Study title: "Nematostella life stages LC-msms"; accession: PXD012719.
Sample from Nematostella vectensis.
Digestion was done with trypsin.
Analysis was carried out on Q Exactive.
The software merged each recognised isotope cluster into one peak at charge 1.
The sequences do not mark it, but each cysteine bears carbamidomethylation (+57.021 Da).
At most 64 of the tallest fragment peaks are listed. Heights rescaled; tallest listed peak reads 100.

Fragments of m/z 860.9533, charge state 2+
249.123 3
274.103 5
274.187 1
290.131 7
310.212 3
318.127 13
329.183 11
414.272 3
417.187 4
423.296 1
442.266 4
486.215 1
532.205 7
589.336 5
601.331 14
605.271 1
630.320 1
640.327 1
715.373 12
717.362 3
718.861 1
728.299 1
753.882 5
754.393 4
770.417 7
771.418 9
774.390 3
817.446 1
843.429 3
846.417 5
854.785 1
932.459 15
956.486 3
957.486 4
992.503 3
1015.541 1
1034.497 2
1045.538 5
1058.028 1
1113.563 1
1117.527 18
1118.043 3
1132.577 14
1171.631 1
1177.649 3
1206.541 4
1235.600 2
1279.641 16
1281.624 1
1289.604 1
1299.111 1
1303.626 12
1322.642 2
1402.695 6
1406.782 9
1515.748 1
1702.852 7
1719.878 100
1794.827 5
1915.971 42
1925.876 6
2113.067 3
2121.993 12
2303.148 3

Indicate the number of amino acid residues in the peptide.
15 residues in total.

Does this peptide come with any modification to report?
No.

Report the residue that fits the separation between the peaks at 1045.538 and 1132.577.
A difference of 87.039 is observed; it matches serine (S), residue mass 87.032.

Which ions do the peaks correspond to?
m/z 717.36: y5
m/z 774.39: y6 +G
m/z 932.46: y8 +AS
m/z 1045.54: y9 +L
m/z 1132.58: y10 +S
m/z 1279.64: y11 +F
m/z 640.33: y11++
m/z 753.88: y13++ +NI
m/z 329.18: b3 +TIN
m/z 442.27: b4 +I
m/z 589.34: b5 +F
m/z 414.27: a4

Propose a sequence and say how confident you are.
1. TINIFSLASGHLYER | 0.99

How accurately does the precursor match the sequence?
theoretical_mz=860.9545; error=-1.4 ppm.

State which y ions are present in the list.
y5, y6, y8, y9, y10, y11 and y13.

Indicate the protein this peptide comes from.
Glucosyltransferase 24 catalytic domain-containing protein (NEMVEDRAFT_v1g135928, A7SWY1), residues 15 to 29.

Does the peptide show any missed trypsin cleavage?
No missed sites.